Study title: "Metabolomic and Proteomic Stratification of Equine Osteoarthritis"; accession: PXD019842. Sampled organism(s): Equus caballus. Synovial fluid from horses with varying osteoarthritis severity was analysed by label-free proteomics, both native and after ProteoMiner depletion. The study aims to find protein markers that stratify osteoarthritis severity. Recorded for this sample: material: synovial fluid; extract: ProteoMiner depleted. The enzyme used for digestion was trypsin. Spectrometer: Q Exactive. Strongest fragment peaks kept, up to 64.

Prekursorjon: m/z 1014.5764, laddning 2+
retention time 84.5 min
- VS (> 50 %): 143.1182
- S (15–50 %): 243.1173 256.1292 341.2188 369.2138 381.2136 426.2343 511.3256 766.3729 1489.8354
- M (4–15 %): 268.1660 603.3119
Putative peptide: (cam)-LPTGLPVSLLTLYLDNNK, probability 0.40
Observed mass: 2027.138 Da
What each peak is: a1 143.1182, internal PTG 256.1292, b2 268.1660, a3 341.2188, b3 369.2138, b4 426.2343, y5 603.3119, y6 766.3729, y13 1489.8354